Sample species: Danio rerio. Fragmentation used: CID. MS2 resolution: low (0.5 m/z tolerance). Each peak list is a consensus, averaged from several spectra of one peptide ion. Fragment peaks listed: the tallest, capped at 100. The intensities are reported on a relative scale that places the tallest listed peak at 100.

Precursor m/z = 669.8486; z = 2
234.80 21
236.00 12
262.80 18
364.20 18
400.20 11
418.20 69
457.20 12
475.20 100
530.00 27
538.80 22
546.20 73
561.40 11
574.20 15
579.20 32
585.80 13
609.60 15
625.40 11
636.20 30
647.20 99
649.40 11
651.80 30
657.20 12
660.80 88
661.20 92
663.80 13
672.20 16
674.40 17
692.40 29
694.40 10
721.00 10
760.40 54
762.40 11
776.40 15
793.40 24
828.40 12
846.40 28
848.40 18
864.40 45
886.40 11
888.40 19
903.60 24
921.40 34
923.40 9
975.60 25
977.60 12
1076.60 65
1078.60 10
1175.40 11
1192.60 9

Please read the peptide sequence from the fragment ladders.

The 2+ precursor ion, m/z 669.8486, has neutral mass 1337.683 Da.

y ladder as read from the C-terminus, with water plus a proton (19.018) as the base:
y 418.20: +399.18 = a stretch of undetermined residues
y 475.20: +57.00 = G
y 546.20: +71.00 = A
y 647.20: +101.00 = T
y 760.40: +113.20 = L/I
y 888.40: +128.00 = K/Q
y 975.60: +87.20 = S
y 1076.60: +101.00 = T
End of the y ladder to MH+: 262.09 = perhaps D + F, or D + M(+15.99), or M + M, or V + Y (order unknown)

The b ladder begins at 1.007 (a proton) and is read from the N-terminus:
b 364.20: +363.19 = a stretch of undetermined residues
b 579.20: +215.00 = perhaps K/Q + S, or N + T (order unknown)
b 692.40: +113.20 = L/I
b 793.40: +101.00 = T
b 864.40: +71.00 = A
b 921.40: +57.00 = G
b 1192.60: +271.20 = perhaps D + R (order unknown)
Step from the last b ion to MH+ less water: 128.08 = K/Q

The steps fix <262.09>TS(K/Q)LTAG<271.20>(K/Q), where a mass stands for residues that they leave open. Any L could be I.

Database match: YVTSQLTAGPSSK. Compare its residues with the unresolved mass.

262.09: YV, 262.132 by calculation
271.20: PSS, 271.117 by calculation
Peptide mass: 1337.683 Da (calculated).

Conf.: near certain, 99%
Assignments: 364.20 [b3] | 400.20 [y4-H2O] | 418.20 [y4] | 457.20 [y5-H2O] | 475.20 [y5] | 538.80 [y11^2+] | 546.20 [y6] | 579.20 [b5] | 647.20 [y7] | 661.20 [p-H2O^2+] | 674.40 [b6-H2O] | 692.40 [b6] | 760.40 [y8] | 776.40 [b7-NH3] | 793.40 [b7] | 846.40 [b8-H2O] | 864.40 [b8] | 888.40 [y9] | 921.40 [b9] | 975.60 [y10] | 1076.60 [y11] | 1192.60 [b12]